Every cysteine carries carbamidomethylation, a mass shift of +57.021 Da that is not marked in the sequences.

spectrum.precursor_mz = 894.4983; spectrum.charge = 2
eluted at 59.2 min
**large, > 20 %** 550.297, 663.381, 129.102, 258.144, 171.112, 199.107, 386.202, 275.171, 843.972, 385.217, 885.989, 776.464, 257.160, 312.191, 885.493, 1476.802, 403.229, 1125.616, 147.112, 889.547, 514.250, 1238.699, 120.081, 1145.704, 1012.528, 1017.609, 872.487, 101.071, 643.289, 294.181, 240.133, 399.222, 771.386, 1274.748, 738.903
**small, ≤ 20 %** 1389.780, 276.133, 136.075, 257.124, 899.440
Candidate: TPLSDEKQLLLFQQK
Estimated confidence: 99%
Modifications: none
Chemical formula: C81H134N20O25
Mass error: -0.5 ppm
Explained intensity: 95%
Protein match: Dynein regulatory complex subunit 2 (CCDC65, Q8IXS2)
Protein positions: 10-24
Taxon: Homo sapiens
Precursor neutral mass: 1786.982 Da
Order taken from the database: none
Ion assignments:
147.11,y1 +K
275.17,y2 +Q
403.23,y3 +Q
550.30,y4 +F
663.38,y5 +L
776.46,y6 +L
889.55,y7 +L
1017.61,y8 +Q
1145.70,y9 +K
1274.75,y10 +E
1389.78,y11 +D
1476.80,y12 +S
738.90,y12^2+
843.97,y14^2+ +PL
199.11,b2 +TP
312.19,b3 +L
399.22,b4 +S
514.25,b5 +D
643.29,b6 +E
771.39,b7 +K
899.44,b8 +Q
1012.53,b9 +L
1125.62,b10 +L
1238.70,b11 +L
129.10,y1-H2O
257.16,y2-H2O
258.14,y2-NH3
385.22,y3-H2O
294.18,b3-H2O
171.11,a2
885.49,p-H2O^2+
885.99,p-NH3^2+
257.12,QQ internal
276.13,FQ internal
386.20,EKQ internal
101.07,immonium Q
120.08,immonium F

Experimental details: The biological source of the sample is Homo sapiens. Experimental condition: material: ejaculated spermatozoa. The proteins were cleaved with trypsin. The fragments were produced by HCD.